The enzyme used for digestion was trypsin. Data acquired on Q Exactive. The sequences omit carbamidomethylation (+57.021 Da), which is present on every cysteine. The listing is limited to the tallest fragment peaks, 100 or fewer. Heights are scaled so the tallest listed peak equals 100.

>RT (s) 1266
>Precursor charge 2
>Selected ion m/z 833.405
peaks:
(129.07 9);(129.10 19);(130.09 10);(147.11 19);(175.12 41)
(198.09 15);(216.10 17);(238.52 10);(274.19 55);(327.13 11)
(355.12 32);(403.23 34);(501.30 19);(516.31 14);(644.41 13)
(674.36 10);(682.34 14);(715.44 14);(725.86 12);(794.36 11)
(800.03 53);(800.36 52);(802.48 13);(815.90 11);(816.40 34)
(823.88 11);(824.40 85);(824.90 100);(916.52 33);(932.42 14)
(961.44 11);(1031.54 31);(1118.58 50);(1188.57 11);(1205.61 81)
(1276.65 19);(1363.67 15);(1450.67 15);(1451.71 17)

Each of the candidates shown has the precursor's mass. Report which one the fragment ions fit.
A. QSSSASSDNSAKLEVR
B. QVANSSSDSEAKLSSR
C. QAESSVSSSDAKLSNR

QSSSASSDNSAKLEVR, labeled A. Tally of matched b and y ions: 16 for A, 1 for B and 1 for C.

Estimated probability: 99%
Identified fragments:
175.12  y1
198.09  b2-H2O
216.10  b2
274.19  y2
403.23  y3
516.31  y4
644.41  y5
682.34  y13²⁺
715.44  y6
725.86  y14²⁺
802.48  y7
824.40  prec-H2O²⁺
824.90  prec-NH3²⁺
916.52  y8
1031.54  y9
1118.58  y10
1188.57  y11-NH3
1205.61  y11
1276.65  y12
1363.67  y13